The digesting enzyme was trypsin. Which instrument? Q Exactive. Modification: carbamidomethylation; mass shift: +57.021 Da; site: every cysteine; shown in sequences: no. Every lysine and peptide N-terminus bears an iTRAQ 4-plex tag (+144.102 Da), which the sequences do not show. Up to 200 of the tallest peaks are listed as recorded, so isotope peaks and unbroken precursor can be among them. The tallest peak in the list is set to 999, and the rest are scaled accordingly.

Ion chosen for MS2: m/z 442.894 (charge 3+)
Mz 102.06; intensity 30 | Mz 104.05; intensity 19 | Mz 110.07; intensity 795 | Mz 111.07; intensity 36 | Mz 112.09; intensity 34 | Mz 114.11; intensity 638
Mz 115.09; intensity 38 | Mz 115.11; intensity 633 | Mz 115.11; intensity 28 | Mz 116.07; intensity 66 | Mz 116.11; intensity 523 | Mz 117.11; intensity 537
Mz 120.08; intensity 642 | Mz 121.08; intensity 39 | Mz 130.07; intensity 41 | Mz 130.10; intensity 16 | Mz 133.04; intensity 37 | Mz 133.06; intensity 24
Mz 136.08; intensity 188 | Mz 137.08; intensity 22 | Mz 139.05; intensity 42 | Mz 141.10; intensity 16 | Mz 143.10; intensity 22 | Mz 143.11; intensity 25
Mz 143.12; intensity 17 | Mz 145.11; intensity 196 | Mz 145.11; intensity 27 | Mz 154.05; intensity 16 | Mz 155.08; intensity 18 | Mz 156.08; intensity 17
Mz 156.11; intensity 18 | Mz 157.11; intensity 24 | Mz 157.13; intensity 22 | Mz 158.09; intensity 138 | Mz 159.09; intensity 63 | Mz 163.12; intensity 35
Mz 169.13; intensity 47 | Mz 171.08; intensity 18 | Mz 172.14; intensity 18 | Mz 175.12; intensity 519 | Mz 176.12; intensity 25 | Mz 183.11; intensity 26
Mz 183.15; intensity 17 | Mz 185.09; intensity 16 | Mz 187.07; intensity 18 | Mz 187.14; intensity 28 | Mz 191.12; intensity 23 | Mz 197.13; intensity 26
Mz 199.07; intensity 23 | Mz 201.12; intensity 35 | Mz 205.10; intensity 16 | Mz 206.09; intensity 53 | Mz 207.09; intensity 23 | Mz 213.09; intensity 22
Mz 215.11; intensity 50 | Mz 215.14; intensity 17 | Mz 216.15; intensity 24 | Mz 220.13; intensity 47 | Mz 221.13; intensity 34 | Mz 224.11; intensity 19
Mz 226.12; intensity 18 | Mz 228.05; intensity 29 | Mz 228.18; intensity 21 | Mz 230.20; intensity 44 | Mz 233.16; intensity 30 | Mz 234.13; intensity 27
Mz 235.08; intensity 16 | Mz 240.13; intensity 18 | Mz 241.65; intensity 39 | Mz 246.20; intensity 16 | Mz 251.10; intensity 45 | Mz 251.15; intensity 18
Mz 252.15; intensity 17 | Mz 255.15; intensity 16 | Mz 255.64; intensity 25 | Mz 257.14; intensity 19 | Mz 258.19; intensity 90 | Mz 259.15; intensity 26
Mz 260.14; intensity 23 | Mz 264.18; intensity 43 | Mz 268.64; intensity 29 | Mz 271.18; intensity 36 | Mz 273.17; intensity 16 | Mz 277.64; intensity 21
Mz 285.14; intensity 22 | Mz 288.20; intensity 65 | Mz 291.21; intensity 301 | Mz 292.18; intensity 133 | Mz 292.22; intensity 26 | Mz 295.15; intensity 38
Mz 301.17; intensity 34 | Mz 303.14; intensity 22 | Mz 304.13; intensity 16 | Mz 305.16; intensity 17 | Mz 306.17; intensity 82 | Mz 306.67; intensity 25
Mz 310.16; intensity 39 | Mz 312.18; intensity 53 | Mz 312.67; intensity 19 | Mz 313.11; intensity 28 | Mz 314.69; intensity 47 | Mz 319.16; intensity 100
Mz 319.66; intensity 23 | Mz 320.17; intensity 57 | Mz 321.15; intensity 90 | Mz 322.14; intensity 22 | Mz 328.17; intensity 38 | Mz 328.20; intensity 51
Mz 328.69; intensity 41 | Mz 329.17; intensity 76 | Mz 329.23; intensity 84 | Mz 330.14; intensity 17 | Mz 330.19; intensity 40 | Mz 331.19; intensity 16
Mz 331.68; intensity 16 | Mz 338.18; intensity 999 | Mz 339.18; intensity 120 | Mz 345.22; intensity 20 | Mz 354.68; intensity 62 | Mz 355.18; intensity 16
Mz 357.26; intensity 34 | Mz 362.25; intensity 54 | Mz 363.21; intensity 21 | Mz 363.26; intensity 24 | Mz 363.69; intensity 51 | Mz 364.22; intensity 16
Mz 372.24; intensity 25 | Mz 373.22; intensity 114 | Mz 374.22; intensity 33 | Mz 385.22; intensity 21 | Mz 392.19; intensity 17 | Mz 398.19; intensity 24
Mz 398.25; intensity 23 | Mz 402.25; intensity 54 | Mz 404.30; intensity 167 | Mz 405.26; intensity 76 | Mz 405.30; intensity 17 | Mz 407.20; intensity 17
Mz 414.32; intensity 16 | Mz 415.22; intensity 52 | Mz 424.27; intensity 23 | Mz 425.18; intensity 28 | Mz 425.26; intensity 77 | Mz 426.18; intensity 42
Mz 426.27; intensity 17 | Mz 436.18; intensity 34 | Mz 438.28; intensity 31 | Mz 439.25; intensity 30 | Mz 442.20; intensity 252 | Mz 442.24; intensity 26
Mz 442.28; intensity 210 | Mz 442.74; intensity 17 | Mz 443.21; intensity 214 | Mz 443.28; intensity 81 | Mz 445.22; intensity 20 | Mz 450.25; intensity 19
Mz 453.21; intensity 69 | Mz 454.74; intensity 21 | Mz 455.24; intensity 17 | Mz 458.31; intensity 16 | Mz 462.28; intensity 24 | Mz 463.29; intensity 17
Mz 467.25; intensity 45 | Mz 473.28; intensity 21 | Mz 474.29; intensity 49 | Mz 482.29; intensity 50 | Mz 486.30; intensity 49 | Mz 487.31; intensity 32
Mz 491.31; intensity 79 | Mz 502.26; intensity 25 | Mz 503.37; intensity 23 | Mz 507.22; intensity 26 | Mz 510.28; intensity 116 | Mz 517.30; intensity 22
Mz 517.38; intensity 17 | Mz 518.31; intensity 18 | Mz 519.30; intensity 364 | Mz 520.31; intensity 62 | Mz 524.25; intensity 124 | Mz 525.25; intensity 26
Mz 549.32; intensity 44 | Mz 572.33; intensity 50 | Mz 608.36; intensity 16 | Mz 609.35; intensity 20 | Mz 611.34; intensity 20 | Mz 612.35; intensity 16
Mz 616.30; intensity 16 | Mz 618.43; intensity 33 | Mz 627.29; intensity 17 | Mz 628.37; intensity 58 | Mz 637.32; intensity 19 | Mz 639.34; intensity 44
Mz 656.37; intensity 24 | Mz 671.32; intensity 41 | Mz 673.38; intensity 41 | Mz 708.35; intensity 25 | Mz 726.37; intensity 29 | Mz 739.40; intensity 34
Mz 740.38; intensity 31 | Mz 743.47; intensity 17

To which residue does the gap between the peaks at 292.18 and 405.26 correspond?
It works out to 113.08, which fits leucine or isoleucine (L/I) (residue mass 113.08).

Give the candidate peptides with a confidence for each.
FLNHFAN[Deamidated]YR
ID confidence: 99%

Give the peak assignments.
y1 175.12 | y2 338.18 | y3 453.21 | y4 524.25 | y5 671.32 | b1 292.18 | b2 405.26 | b3 519.30 | b4 656.37 | b4^2 328.69 | y1-18 157.11 | y1-17 158.09 | y2-17 321.15 | y3-17 436.18 | y4-17 507.22 | b4-17 639.34 | b4-17^2 320.17 | a1 264.18 | a3 491.31 | a4 628.37 | internal-AN[Deamidated] 187.07 | internal-HF-28 257.14 | internal-HF 285.14 | H immonium 110.07 | R-17 immonium 112.09 | F immonium 120.08 | Y immonium 136.08 | whole tag 145.11 | tag reporter 114.11 | tag reporter 115.11 | tag reporter 115.11 | tag reporter 116.11 | tag reporter 117.11 | H immonium 13C 111.07 | F immonium 13C 121.08 | Y immonium 13C 137.08 | y1 13C 176.12 | y2 13C 339.18 | b3 13C 520.31 | y4 13C 525.25

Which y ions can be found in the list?
y1, y2, y3, y4 and y5.

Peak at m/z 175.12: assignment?
The annotation at m/z 175.12 is y1, which stands for the last residue (R), charge 1+.

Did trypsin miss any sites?
Zero.